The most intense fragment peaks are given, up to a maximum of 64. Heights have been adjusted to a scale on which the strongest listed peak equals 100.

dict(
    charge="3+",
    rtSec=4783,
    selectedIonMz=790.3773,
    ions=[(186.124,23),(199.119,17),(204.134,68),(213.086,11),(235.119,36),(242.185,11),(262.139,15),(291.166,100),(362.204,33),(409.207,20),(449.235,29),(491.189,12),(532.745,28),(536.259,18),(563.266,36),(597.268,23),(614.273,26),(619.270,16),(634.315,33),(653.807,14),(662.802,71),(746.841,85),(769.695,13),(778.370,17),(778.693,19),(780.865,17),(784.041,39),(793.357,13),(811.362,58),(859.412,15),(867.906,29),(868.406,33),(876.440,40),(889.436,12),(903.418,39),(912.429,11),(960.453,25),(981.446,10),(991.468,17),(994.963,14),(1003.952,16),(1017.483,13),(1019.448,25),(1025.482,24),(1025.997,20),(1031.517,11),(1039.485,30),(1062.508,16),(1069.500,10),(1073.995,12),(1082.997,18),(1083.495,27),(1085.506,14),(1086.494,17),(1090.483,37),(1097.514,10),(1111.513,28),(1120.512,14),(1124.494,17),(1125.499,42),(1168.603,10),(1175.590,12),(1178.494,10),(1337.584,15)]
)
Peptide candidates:
1. [Carbamyl]-RHAEQERDELADEIANSASGK 40%
Observed mass: 2368.110 Da
What each peak is:
y2-H2O: 186.124
y2: 204.134
y3: 291.166
y4: 362.204
y5: 449.235
y7: 634.315
y9-NH3: 859.412
b14^2: 868.406
y9: 876.440
y18^2: 981.446
y10: 991.468
y11: 1062.508
b19^2: 1083.495
y20^2: 1085.506
y12: 1175.590

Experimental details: This one is from Mus musculus. The proteins were cleaved with trypsin. Precursors were fragmented using HCD; instrument: Q Exactive Plus.